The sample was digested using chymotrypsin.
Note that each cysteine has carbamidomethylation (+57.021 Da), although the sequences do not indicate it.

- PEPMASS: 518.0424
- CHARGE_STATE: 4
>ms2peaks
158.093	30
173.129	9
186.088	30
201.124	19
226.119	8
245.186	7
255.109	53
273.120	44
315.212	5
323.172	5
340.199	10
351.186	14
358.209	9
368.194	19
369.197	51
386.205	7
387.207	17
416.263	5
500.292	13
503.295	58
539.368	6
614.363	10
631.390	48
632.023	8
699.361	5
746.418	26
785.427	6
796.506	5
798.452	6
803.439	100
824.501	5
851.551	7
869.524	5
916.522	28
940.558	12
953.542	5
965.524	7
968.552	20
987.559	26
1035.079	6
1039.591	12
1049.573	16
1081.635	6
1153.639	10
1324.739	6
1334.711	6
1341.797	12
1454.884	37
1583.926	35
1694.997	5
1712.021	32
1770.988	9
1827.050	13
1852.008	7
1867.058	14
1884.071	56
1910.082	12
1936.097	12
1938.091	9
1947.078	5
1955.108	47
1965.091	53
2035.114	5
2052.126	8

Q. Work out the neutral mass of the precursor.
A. With 1.00728 as the proton mass, (m/z − 1.00728) × 4 = 2068.140 Da.

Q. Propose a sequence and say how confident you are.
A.
1) NAGDKEIRVVAIGDKSRAGL	99%

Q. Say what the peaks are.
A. 416.263 [y4], 503.295 [y5 +S], 631.390 [y6 +K], 746.418 [y7 +D], 803.439 [y8 +G], 916.522 [y9 +I], 987.559 [y10 +A], 1341.797 [y13 +RVV], 1454.884 [y14 +I], 1583.926 [y15 +E], 1712.021 [y16 +K], 1827.050 [y17 +D], 1884.071 [y18 +G], 1955.108 [y19 +A], 186.088 [b2 +NA], 1153.639 [b11], 614.363 [y6-NH3], 785.427 [y8-H2O], 1694.997 [y16-NH3], 1867.058 [y18-NH3], 1938.091 [y19-NH3], 965.524 [b9-H2O], 158.093 [a2], 1035.079 [precursor^2]

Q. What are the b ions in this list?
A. b2 and b11.

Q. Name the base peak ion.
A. The peak at m/z 803.439 comes from y8, that is, the last 8 residues (GDKSRAGL), charge 1+.

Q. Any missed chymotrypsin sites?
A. Zero missed sites.

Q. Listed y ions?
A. y4, y5, y6, y7, y8, y9, y10, y13, y14, y15, y16, y17, y18 and y19.